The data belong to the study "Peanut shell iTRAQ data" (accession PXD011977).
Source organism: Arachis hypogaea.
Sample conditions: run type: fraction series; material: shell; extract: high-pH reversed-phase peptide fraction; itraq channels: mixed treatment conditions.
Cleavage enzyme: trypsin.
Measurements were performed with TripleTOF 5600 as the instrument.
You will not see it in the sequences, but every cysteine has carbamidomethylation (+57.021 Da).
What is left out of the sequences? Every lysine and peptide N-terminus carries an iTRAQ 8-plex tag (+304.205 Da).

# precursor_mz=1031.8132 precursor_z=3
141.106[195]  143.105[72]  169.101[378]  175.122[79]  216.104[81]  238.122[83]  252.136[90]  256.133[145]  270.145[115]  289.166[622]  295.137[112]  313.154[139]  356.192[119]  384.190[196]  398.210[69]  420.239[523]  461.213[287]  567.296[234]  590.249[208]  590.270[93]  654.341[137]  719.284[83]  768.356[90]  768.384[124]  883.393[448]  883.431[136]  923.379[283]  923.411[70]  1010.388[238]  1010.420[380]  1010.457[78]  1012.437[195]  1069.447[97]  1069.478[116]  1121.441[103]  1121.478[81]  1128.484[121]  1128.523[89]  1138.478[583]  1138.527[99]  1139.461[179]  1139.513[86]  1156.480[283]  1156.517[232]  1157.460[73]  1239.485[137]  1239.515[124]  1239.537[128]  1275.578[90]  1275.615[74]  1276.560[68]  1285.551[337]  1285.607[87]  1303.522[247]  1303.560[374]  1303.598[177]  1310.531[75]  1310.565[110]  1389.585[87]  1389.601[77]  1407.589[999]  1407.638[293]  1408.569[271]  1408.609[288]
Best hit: DFSNDEGSFPASGAPATQSGFEEGDGGR (confidence 99%)
Modifications: only the fixed ones
Elemental formula: C123[13C]7H189N36[15N]O51
Theoretical neutral mass: 3092.3538 Da
Precursor error: +20.7 ppm
Peaks accounted for: 252.136: int(PAT-H2O); 270.145: int(PAT); 289.166: y3; 313.154: int(PASG); 384.190: int(PASGA); 420.239: b1; 461.213: y5; 590.249: y6; 654.341: b3; 719.284: y7; 768.384: b4; 883.393: b5; 923.379: y9; 1010.420: y10; 1012.437: b6; 1069.478: b7; 1121.441: y11-NH3; 1138.478: y11; 1139.461: b8-NH3; 1156.517: b8; 1239.515: y12; 1275.578: a9; 1285.551: b9-H2O; 1303.560: b9; 1310.565: y13; 1389.601: y14-H2O; 1407.638: y14